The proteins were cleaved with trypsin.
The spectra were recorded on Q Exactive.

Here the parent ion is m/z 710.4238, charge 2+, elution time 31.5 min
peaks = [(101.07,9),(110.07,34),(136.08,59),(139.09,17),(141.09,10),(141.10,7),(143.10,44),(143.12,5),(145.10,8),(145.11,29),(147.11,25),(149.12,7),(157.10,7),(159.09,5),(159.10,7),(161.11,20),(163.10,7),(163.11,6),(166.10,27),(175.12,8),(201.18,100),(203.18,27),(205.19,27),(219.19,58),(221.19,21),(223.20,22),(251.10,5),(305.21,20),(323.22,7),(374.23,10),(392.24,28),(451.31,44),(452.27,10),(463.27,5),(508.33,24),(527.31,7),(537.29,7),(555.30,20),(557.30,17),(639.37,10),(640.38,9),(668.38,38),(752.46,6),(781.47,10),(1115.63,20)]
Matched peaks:
* 451.31 = y1
* 508.33 = y2
* 639.37 = y3
* 752.46 = y4
* 392.24 = b1
* 555.30 = b2
* 668.38 = b3
* 781.47 = b4
* 537.29 = b2-H2O
* 527.31 = a2
* 640.38 = a3
* 136.08 = immonium Y
* 305.21 = cleaved tag
Peptide: [iTRAQ8plex]-SYLIMGK[iTRAQ8plex], probability 99%
Mods: an iTRAQ 8-plex tag on the N-terminus and an iTRAQ 8-plex tag on K7
Organism: Ctenopharyngodon idella